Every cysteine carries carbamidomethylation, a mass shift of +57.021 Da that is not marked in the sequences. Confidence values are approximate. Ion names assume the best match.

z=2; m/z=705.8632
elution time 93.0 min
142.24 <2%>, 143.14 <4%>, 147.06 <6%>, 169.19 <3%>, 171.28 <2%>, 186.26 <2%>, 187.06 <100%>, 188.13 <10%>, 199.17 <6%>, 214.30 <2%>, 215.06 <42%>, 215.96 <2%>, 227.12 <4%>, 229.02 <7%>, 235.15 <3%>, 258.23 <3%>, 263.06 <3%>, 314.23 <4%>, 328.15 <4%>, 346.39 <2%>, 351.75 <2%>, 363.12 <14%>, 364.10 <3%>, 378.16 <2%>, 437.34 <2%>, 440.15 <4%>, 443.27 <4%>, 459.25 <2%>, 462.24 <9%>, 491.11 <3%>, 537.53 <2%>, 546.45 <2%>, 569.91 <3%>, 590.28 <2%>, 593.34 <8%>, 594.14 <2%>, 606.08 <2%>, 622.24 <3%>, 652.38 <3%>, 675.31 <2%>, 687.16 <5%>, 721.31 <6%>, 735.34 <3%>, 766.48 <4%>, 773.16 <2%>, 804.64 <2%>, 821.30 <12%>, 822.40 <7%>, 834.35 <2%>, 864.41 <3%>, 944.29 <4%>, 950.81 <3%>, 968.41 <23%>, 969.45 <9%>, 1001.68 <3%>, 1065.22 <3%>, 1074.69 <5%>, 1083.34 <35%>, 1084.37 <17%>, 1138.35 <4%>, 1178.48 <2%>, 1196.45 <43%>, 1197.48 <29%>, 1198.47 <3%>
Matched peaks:
y1: 147.06
y3: 363.12
y4: 462.24
y5: 593.34
y7: 821.30
y8: 968.41
y9: 1083.34
y10: 1196.45
b2: 215.06
b3: 328.15
b4: 443.27
b5: 590.28
y10-H2O: 1178.48
a2: 187.06
y3 isotope: 364.10
y5 isotope: 594.14
y7 isotope: 822.40
y8 isotope: 969.45
y9 isotope: 1084.37
y10 isotope: 1197.48
Top hit: TLLDFDLMVSEK
Reliability: almost certain
Calculated monoisotopic mass: 1409.7112 Da; Precursor mass error: +0.4 ppm; Matched intensity: 72%; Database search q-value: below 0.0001; Protein match: phosphoserine phosphatase (HMPREF0389_01116, D6GQY8); Protein's organism: Filifactor alocis; Measured neutral mass: 1409.712 Da; Order not fixed by the main ion series: T1-L2, D6-L7, S10-E11

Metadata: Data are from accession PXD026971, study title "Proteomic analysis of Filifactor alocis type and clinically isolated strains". The sample is from Filifactor alocis. Conditions of this sample: material: cells; medium: fastidious anaerobe agar; time: 3 days; extract: tryptic digest (PreOmics iST). The peptides result from digestion with trypsin. Note that the data were acquired on Orbitrap Fusion with HCD fragmentation. Fragment tolerance: 0.5 m/z.